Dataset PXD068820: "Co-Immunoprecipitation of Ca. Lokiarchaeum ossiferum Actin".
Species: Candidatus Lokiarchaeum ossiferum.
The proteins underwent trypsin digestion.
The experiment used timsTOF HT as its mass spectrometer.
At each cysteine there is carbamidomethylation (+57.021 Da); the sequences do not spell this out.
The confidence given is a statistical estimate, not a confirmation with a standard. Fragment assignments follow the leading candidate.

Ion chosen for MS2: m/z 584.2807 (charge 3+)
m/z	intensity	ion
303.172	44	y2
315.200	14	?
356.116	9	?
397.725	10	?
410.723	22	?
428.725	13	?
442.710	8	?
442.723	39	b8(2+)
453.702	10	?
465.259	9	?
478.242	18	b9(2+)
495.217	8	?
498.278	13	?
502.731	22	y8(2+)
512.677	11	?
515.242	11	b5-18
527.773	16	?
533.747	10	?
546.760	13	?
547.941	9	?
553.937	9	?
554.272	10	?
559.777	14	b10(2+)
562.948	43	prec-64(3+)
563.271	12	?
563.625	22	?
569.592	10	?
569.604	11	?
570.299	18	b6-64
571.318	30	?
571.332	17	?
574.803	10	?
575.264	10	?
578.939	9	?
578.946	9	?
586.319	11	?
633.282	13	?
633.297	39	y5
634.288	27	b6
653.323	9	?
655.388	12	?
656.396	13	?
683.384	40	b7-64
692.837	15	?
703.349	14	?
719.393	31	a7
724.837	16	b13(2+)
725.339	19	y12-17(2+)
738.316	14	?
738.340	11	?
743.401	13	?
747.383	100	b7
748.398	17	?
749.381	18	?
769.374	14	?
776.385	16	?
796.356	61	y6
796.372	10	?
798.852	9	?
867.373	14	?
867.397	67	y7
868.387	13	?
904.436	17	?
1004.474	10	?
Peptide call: RGAM(ox)TTIHAYTNDQR [90%]
Modified residues: oxidation on M4 | Molecular formula: C71H115N25O25S | Monoisotopic mass: 1749.8217 Da | Mass error: -0.8 ppm | Matched intensity: 50% | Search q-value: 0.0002 | Protein match: glyceraldehyde-3-phosphate dehydrogenase (NAD(P)(+)) (phosphorylating) (NEF87_004364, A0ABY6HZS9) | Species: Candidatus Lokiarchaeum | Neutral mass: 1749.820 Da